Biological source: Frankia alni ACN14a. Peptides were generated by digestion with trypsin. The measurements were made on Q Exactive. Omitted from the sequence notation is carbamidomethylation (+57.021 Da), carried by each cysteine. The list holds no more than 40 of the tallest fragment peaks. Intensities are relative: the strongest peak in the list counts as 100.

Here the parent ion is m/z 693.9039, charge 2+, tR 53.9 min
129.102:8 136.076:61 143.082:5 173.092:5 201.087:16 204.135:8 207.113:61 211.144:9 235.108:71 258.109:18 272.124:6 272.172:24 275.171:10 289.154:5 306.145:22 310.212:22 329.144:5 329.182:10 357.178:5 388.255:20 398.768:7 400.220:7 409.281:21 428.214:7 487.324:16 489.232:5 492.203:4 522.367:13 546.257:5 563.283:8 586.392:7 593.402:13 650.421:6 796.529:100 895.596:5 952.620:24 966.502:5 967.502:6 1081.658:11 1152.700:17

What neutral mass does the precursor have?
1385.793 Da, which is the difference m/z − 1.00728 multiplied by 2.

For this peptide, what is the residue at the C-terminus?
Lysine, written K.

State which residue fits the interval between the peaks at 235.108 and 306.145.
The difference is 71.037, which corresponds to alanine (A), residue mass 71.037.

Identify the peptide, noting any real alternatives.
YAAEGVPLVVLAGK [confident]

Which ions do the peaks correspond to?
y1-H2O at 129.102; Y immonium at 136.076; int AA at 143.082; int AE-CO at 173.092; int AE at 201.087; y2 at 204.135; a2 at 207.113; int PL at 211.144; b2 at 235.108; int AEG at 258.109; int AAE at 272.124; y3 at 275.171; b3 at 306.145; int VPL at 310.212; int AAEG at 329.144; int AEGV at 357.178; y4 at 388.255; y8 2+ at 398.768; int VPLV at 409.281; y5 at 487.324; int PLVVL at 522.367; y6 at 586.392; int PLVVLA at 593.402; y8 at 796.529; y9 at 895.596; y10 at 952.620; y11 at 1081.658; y12 at 1152.700

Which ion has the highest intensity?
At m/z 796.529: y8, corresponding to the last 8 residues (PLVVLAGK), charge 1+.